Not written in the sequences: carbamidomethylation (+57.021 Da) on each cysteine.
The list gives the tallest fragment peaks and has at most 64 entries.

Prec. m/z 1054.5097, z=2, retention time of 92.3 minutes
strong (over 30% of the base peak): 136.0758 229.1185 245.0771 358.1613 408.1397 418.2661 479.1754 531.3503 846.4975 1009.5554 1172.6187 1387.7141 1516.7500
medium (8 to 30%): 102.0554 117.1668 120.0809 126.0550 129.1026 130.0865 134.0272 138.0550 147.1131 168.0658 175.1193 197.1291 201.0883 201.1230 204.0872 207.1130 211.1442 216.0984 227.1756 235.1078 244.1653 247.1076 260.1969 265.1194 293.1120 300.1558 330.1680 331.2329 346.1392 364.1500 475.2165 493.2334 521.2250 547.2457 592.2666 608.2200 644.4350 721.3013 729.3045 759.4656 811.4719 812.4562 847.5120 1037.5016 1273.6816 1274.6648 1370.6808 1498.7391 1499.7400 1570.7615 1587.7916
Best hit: IDEYAENTYYSDIISALK
Match confidence: firm
Other contenders: none found
Modified residues: none
Molecular formula: C95H142N20O34
Calculated monoisotopic mass: 2106.9997 Da
Precursor error: +2.4 ppm
Intensity explained: 81%
Backbone bonds with an ion: 16 of 17
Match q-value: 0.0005
Explained peaks:
y(1)	147.1131
y(2)	260.1969
y(3)	331.2329
y(4)	418.2661
y(5)	531.3503
y(6)	644.4350
y(7)	759.4656
y(8)	846.4975
y(9)	1009.5554
y(10)	1172.6187
y(11)	1273.6816
y(12)	1387.7141
y(13)	1516.7500
y(14)	1587.7916
b(2)	229.1185
b(3)	358.1613
b(4)	521.2250
b(5)	592.2666
b(6)	721.3013
y(1)-H2O	129.1026
y(1)-NH3	130.0865
y(12)-NH3	1370.6808
y(13)-H2O	1498.7391
y(13)-NH3	1499.7400
y(14)-NH3	1570.7615
a(2)	201.1230
a(3)	330.1680
a(4)	493.2334
AE internal	201.0883
YA-CO internal	207.1130
NT internal	216.0984
II internal	227.1756
YA internal	235.1078
DE internal	245.0771
TY-H2O internal	247.1076
TY internal	265.1194
EY internal	293.1120
EYA-H2O internal	346.1392
EYA internal	364.1500
DEY internal	408.1397
DEYA internal	479.1754
imm. E	102.0554
imm. Y	136.0758

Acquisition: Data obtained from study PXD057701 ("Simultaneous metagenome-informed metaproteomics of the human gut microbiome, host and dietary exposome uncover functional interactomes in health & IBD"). Species in the dataset: Homo sapiens and Mus musculus. Digested with trypsin. Spectra were acquired by HCD fragmentation.